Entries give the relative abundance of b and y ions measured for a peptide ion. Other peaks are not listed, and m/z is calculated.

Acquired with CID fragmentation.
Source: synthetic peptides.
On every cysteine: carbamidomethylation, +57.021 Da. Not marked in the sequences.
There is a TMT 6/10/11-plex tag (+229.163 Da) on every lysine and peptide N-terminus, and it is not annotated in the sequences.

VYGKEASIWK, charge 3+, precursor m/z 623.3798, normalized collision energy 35
1539.894 (2%) "y9", 1306.777 (3%) "b8", 1193.693 (2%) "b7"
1106.661 (1%) "b6", 1035.624 (1%) "b5", 962.551 (6%) "y6"
833.508 (20%) "y5", 770.450 (100%) "y9^2", 762.471 (21%) "y4"
746.932 (17%) "b9^2", 688.919 (26%) "y8^2", 675.439 (13%) "y3"
660.408 (5%) "y7^2", 653.892 (36%) "b8^2", 597.350 (38%) "b7^2"
562.355 (38%) "y2", 553.834 (23%) "b6^2", 549.323 (3%) "b3"
518.316 (38%) "b5^2", 492.302 (7%) "b2", 453.794 (9%) "b4^2"
376.276 (26%) "y1", 329.239 (16%) "b1", 188.642 (2%) "y1^2"

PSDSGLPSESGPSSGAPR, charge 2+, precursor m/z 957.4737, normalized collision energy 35
1739.828 (6%) "b17", 1642.776 (8%) "b16", 1587.724 (3%) "y17"
1571.739 (2%) "b15", 1514.717 (2%) "b14", 1500.693 (5%) "y16"
1427.685 (2%) "b13", 1385.666 (100%) "y15", 1298.634 (14%) "y14"
1243.600 (8%) "b11", 1241.612 (7%) "y13", 1186.579 (7%) "b10"
1128.528 (98%) "y12", 1099.547 (24%) "b9", 1031.475 (5%) "y11"
970.504 (4%) "b8", 944.443 (2%) "y10", 883.472 (2%) "b7"
815.401 (41%) "y9", 786.419 (65%) "b6", 728.369 (10%) "y8"
673.335 (30%) "b5", 671.347 (6%) "y7", 616.314 (9%) "b4"
529.282 (80%) "b3", 487.262 (3%) "y5", 414.255 (5%) "b2"
400.230 (2%) "y4"

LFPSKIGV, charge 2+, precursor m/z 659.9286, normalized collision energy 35
1144.749 (2%) "b6", 976.603 (58%) "y7", 829.534 (100%) "y6"
732.482 (6%) "y5", 674.407 (2%) "b4", 645.450 (5%) "y4"
601.389 (26%) "b7^2", 587.375 (2%) "b3", 572.878 (38%) "b6^2"
516.336 (40%) "b5^2", 490.323 (63%) "b2", 488.805 (7%) "y7^2"
343.254 (48%) "b1"

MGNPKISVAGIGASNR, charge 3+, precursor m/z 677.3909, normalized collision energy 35
1498.890 (2%) "y13", 1356.807 (2%) "b9", 1186.702 (2%) "b7"
1044.580 (23%) "y11", 986.586 (3%) "b5", 931.496 (62%) "y10"
928.527 (58%) "b15^2", 871.505 (28%) "b14^2", 844.464 (49%) "y9"
835.481 (68%) "y15^2", 827.989 (28%) "b13^2", 806.970 (14%) "y14^2"
792.471 (54%) "b12^2", 763.960 (32%) "b11^2", 749.949 (80%) "y13^2"
745.395 (63%) "y8", 707.418 (92%) "b10^2", 701.422 (5%) "y12^2"
643.389 (86%) "b8^2", 629.328 (68%) "b4", 617.337 (18%) "y6"
593.855 (88%) "b7^2", 550.339 (97%) "b6^2", 532.275 (55%) "b3"
504.252 (45%) "y5", 493.797 (100%) "b5^2", 466.251 (2%) "y10^2"
447.231 (11%) "y4", 422.735 (2%) "y9^2", 418.232 (8%) "b2"
376.194 (25%) "y3", 361.211 (15%) "b1", 289.162 (2%) "y2"

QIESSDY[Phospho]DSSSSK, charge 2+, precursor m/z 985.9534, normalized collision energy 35
1613.678 (23%) "y12", 1595.631 (4%) "b12", 1508.599 (3%) "b11"
1500.594 (5%) "y11", 1421.567 (3%) "b10", 1371.551 (33%) "y10"
1334.535 (2%) "b9", 1284.519 (14%) "y9", 1247.503 (67%) "b8"
1197.487 (6%) "y8", 1132.476 (8%) "b7", 1082.460 (36%) "y7"
889.446 (59%) "b6", 839.431 (9%) "y6", 807.343 (3%) "y12^2"
774.419 (12%) "b5", 724.404 (100%) "y5", 687.387 (11%) "b4"
686.279 (2%) "y10^2", 637.372 (5%) "y4", 600.355 (60%) "b3"
599.247 (2%) "y8^2", 550.340 (13%) "y3", 471.313 (12%) "b2"
463.308 (11%) "y2", 376.276 (28%) "y1", 358.229 (24%) "b1"

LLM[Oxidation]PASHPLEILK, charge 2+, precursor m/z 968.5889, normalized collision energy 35
1593.924 (16%) "y12", 1560.902 (15%) "b12", 1480.839 (20%) "y11"
1447.818 (9%) "b11", 1334.734 (42%) "b10", 1333.804 (100%) "y10"
1236.751 (5%) "y9", 1205.691 (3%) "b9", 1165.714 (16%) "y8"
1092.607 (1%) "b8", 1078.682 (15%) "y7", 995.555 (28%) "b7"
941.623 (70%) "y6", 858.496 (20%) "b6", 844.570 (9%) "y5"
797.465 (15%) "y12^2", 780.955 (10%) "b12^2", 771.464 (5%) "b5"
740.923 (11%) "y11^2", 731.486 (10%) "y4", 724.413 (7%) "b11^2"
700.427 (2%) "b4", 667.871 (4%) "b10^2", 667.406 (11%) "y10^2"
618.879 (1%) "y9^2", 603.374 (34%) "b3", 602.444 (22%) "y3"
583.361 (2%) "y8^2", 546.807 (2%) "b8^2", 539.845 (31%) "y7^2"
498.281 (2%) "b7^2", 489.360 (14%) "y2", 471.315 (6%) "y6^2"
456.338 (32%) "b2", 376.276 (25%) "y1", 343.254 (16%) "b1"

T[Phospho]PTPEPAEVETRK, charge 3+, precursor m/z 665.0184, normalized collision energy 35
1132.512 (1%) "b8", 861.536 (8%) "y5", 835.380 (3%) "b5"
809.390 (1%) "b12^2", 791.936 (100%) "y12^2", 743.409 (2%) "y11^2"
692.885 (21%) "y10^2", 644.359 (6%) "y9^2", 633.424 (4%) "y3"
579.838 (13%) "y8^2", 431.271 (8%) "y5^2", 411.184 (19%) "b1"
376.276 (1%) "y1", 317.216 (4%) "y3^2"

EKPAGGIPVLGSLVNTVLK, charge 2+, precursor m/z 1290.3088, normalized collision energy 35
1992.189 (2%) "b16", 1891.142 (4%) "b15", 1864.147 (33%) "y17"
1777.099 (15%) "b14", 1767.094 (2%) "y16", 1696.057 (11%) "y15"
1678.030 (5%) "b13", 1639.036 (5%) "y14", 1582.014 (4%) "y13"
1564.946 (2%) "b12", 1477.914 (7%) "b11", 1468.930 (53%) "y12"
1420.893 (16%) "b10", 1371.877 (1%) "y11", 1307.809 (13%) "b9"
1272.809 (31%) "y10", 1208.740 (10%) "b8", 1159.725 (30%) "y9"
1111.688 (100%) "b7", 1102.703 (25%) "y8", 1046.133 (3%) "b17^2"
1015.671 (7%) "y7", 998.604 (35%) "b6", 996.598 (4%) "b16^2"
946.074 (8%) "b15^2", 941.582 (15%) "b5", 932.577 (2%) "y17^2"
902.587 (15%) "y6", 889.053 (6%) "b14^2", 884.561 (14%) "b4"
839.519 (13%) "b13^2", 820.021 (3%) "y14^2", 813.523 (7%) "b3"
803.519 (20%) "y5", 791.511 (1%) "y13^2", 782.977 (5%) "b12^2"
739.461 (3%) "b11^2", 716.471 (58%) "b2", 689.476 (8%) "y4"
654.408 (8%) "b9^2", 588.428 (7%) "y3", 489.360 (15%) "y2"
376.276 (6%) "y1"

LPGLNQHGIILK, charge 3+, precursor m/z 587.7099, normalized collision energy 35
989.573 (2%) "b7", 909.608 (8%) "y6", 852.514 (57%) "b6"
772.549 (96%) "y5", 724.456 (16%) "b5", 715.528 (32%) "y4"
709.938 (47%) "y11^2", 693.427 (31%) "b11^2", 661.411 (1%) "y10^2"
636.885 (83%) "b10^2", 632.901 (1%) "y9^2", 610.413 (12%) "b4"
602.444 (98%) "y3", 580.343 (37%) "b9^2", 576.359 (19%) "y8^2"
523.801 (100%) "b8^2", 519.337 (2%) "y7^2", 497.328 (9%) "b3"
495.290 (61%) "b7^2", 489.360 (70%) "y2", 455.308 (23%) "y6^2"
376.276 (44%) "y1", 343.254 (20%) "b1"

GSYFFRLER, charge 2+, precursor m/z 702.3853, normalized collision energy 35
1229.652 (84%) "b8", 1117.579 (1%) "y8", 1100.609 (5%) "b7"
1030.547 (6%) "y7", 987.525 (5%) "b6", 867.484 (4%) "y6"
831.424 (7%) "b5", 720.415 (2%) "y5", 684.355 (24%) "b4"
615.329 (100%) "b8^2", 573.347 (4%) "y4", 559.293 (3%) "y8^2"
550.808 (6%) "b7^2", 537.287 (9%) "b3", 515.777 (9%) "y7^2"
494.266 (11%) "b6^2", 417.246 (5%) "y3", 374.224 (5%) "b2"
304.162 (1%) "y2", 287.192 (1%) "b1"

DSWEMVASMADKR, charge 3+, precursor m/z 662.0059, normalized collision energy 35
1452.634 (35%) "b11", 1337.607 (2%) "b10", 1266.570 (2%) "b9"
1237.659 (1%) "y9", 1135.529 (4%) "b8", 1106.619 (2%) "y8"
1048.497 (7%) "b7", 1007.551 (8%) "y7", 977.460 (13%) "b6"
936.513 (9%) "y6", 905.449 (34%) "b12^2", 878.392 (40%) "b5"
849.481 (4%) "y5", 820.410 (40%) "y12^2", 776.894 (11%) "y11^2"
747.351 (33%) "b4", 718.441 (5%) "y4", 683.855 (5%) "y10^2"
647.404 (19%) "y3", 619.333 (29%) "y9^2", 618.308 (10%) "b3"
553.813 (3%) "y8^2", 532.377 (21%) "y2", 504.279 (5%) "y7^2"
468.760 (4%) "y6^2", 432.229 (5%) "b2", 425.244 (2%) "y5^2"
359.724 (2%) "y4^2", 345.197 (14%) "b1", 324.206 (3%) "y3^2"
266.692 (100%) "y2^2"

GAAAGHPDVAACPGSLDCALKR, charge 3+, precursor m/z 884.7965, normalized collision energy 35
1958.999 (5%) "y16", 1776.854 (20%) "b17", 1746.919 (4%) "y14"
1647.851 (9%) "y13", 1576.814 (10%) "y12", 1505.777 (17%) "y11"
1345.746 (63%) "y10", 1307.636 (7%) "b12", 1248.693 (100%) "y9"
1191.672 (7%) "y8", 1183.599 (9%) "y21^2", 1147.606 (18%) "b11"
1104.640 (11%) "y7", 1076.569 (20%) "b10", 1061.006 (5%) "b20^2"
1048.533 (15%) "y17^2", 1005.531 (9%) "b9", 1004.464 (5%) "b19^2"
991.556 (16%) "y6", 980.003 (4%) "y16^2", 968.946 (5%) "b18^2"
931.477 (10%) "y15^2", 906.463 (40%) "b8", 888.930 (2%) "b17^2"
876.529 (35%) "y5", 873.963 (29%) "y14^2", 831.417 (17%) "b16^2"
824.429 (20%) "y13^2", 791.436 (6%) "b7", 788.910 (16%) "y12^2"
774.875 (6%) "b15^2", 753.392 (7%) "y11^2", 731.359 (7%) "b14^2"
716.498 (6%) "y4", 702.848 (16%) "b13^2", 694.383 (88%) "b6"
654.322 (17%) "b12^2", 645.461 (10%) "y3", 624.850 (7%) "y9^2"
596.339 (6%) "y8^2", 557.324 (46%) "b5", 552.823 (1%) "y7^2"
538.788 (48%) "b10^2", 532.377 (5%) "y2", 500.303 (26%) "b4"
496.281 (5%) "y6^2", 453.735 (37%) "b8^2", 438.768 (48%) "y5^2"
429.266 (22%) "b3", 396.222 (1%) "b7^2", 358.229 (12%) "b2"
347.695 (10%) "b6^2", 287.192 (5%) "b1", 266.692 (2%) "y2^2"